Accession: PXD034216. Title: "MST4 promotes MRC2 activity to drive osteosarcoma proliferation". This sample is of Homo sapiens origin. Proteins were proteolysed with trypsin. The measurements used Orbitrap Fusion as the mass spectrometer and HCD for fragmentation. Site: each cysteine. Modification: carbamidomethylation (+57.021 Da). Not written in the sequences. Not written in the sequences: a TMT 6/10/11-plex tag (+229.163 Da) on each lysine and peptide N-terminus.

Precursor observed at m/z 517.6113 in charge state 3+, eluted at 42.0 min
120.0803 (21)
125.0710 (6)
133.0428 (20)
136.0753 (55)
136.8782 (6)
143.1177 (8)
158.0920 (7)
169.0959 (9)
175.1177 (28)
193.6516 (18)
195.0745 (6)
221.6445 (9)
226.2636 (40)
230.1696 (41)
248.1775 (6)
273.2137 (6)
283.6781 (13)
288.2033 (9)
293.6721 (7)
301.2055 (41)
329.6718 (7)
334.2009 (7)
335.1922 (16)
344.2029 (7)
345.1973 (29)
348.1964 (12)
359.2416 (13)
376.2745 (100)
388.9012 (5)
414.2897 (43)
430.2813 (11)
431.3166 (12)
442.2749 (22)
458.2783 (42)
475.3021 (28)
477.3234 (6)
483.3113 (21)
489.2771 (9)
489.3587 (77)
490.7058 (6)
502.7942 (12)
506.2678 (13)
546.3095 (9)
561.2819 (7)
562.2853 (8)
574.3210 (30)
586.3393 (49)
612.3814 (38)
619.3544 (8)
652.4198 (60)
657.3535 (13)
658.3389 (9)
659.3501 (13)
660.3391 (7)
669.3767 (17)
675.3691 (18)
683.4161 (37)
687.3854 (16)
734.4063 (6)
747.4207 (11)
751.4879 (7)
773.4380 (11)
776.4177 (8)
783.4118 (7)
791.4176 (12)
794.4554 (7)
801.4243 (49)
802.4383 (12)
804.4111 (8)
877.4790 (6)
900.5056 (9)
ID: AICTEAGLM[Oxidation]ALR
Estimated confidence: 99%
Modifications: oxidation on M9 | Precursor mass error: -2.5 ppm | Intensity explained: 32% | Cleavages seen: 10 of 11 | Protein's organism: Homo sapiens | Order not shown by the fragments: A6-G7
Annotated peaks:
imm C(cam) 133.04
y1-NH3 158.09
y1 175.12
whole tag 230.17
a1 273.21
y2 288.20
b1 301.21
y3 359.24
b2 414.29
y4-CH4SO 442.27
y4 506.27
b3 574.32
y6-CH4SO 612.38
y5 619.35
b4-H2O 657.35
y6-NH3 659.35
b4 675.37
y7-CH4SO 683.42
y7 747.42
a5 776.42
b5 804.41